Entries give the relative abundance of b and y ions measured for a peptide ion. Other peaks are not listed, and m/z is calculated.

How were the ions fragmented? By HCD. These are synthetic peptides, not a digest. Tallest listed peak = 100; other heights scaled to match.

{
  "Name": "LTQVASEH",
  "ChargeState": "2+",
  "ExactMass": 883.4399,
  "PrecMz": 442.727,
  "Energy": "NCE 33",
  "moz": [156.077, 215.139, 285.119, 372.151, 443.188, 542.257, 670.315, 771.363],
  "rel": [100, 24, 26, 43, 79, 53, 21, 24],
  "label": ["y1+", "b2+", "y2+", "y3+", "y4+", "y5+", "y6+", "y7+"]
}

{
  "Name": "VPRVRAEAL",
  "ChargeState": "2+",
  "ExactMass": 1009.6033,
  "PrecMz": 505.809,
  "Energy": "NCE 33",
  "moz": [132.102, 197.128, 203.139, 304.703, 340.222, 353.230, 404.743, 407.748, 440.262, 452.298, 456.275, 559.320, 658.388, 814.489, 911.542],
  "rel": [49, 7, 32, 30, 12, 13, 100, 16, 32, 6, 87, 9, 48, 4, 6],
  "label": ["y1+", "b2+", "y2+", "b5++", "b6++", "b3+", "b7++", "y7++", "b8++", "b4+", "y8++", "y5+", "y6+", "y7+", "y8+"]
}

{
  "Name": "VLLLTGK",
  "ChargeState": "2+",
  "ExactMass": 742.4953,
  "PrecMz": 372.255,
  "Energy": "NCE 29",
  "moz": [147.113, 204.134, 213.160, 305.182, 326.244, 418.266, 531.350, 644.434],
  "rel": [13, 41, 36, 99, 3, 43, 100, 41],
  "label": ["y1+", "y2+", "b2+", "y3+", "b3+", "y4+", "y5+", "y6+"]
}

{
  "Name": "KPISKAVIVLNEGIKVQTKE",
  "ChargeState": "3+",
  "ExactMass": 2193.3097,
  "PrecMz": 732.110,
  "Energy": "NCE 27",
  "moz": [148.060, 226.155, 276.155, 339.239, 377.203, 419.281, 451.769, 468.816, 505.262, 525.358, 573.312, 604.330, 629.854, 646.900, 675.411, 724.472, 820.983, 837.556, 845.535, 902.531, 909.564, 928.546, 936.624, 960.088, 985.088, 1031.573, 1033.615, 1145.616, 1258.700],
  "rel": [50, 25, 75, 50, 50, 25, 25, 75, 25, 50, 25, 50, 50, 50, 25, 50, 50, 50, 50, 75, 50, 50, 50, 75, 25, 25, 100, 75, 25],
  "label": ["y1+", "b2+", "y2+", "b3+", "y3+", "b8++", "y8++", "b9++", "y4+", "b10++", "y10++", "y5+", "y11++", "b12++", "b13++", "b7+", "y15++", "b8+", "b16++", "y8+", "b17++", "y17++", "b9+", "b18++", "y18++", "y9+", "y19++", "y10+", "y11+"]
}

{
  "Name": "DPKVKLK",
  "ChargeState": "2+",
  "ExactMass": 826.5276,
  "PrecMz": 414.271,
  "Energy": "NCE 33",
  "moz": [147.113, 213.087, 260.197, 308.231, 341.182, 356.758, 388.292, 440.250, 487.360, 615.455],
  "rel": [20, 2, 8, 3, 1, 100, 5, 2, 22, 16],
  "label": ["y1+", "b2+", "y2+", "y5++", "b3+", "y6++", "y3+", "b4+", "y4+", "y5+"]
}